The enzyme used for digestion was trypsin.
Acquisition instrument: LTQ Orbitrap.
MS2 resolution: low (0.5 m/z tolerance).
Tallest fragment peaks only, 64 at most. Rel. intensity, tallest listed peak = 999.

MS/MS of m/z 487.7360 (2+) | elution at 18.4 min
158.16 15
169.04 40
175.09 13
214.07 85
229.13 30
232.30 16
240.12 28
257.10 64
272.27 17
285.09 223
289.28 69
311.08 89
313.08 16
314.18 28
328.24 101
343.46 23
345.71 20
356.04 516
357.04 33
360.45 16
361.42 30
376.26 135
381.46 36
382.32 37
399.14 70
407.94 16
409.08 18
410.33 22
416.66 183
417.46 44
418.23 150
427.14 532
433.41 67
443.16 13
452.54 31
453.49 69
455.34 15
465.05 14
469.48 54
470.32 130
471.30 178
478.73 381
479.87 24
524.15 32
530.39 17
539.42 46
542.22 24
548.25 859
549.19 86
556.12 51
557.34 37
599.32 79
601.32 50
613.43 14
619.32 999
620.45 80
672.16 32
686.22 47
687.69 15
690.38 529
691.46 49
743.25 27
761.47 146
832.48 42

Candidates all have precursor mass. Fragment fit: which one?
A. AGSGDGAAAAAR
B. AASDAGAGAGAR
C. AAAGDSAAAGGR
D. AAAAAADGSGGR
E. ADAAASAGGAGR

AAAAAADGSGGR, labeled D. Match counts for b and y ions: 3 for A, 6 for B, 12 for C, 22 for D and 7 for E.

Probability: 99%
Fragment matches:
214.07 → b3
257.10 → a4
285.09 → b4
289.28 → y3
328.24 → a5
356.04 → b5
357.04 → b5 iso1
376.26 → y4
416.66 → y10++
427.14 → b6
433.41 → y5
478.73 → parent-H2O++
524.15 → b7-H2O
542.22 → b7
548.25 → y6
549.19 → y6 iso1
599.32 → b8
601.32 → y7-H2O
619.32 → y7
620.45 → y7 iso1
686.22 → b9
690.38 → y8
691.46 → y8 iso1
761.47 → y9
832.48 → y10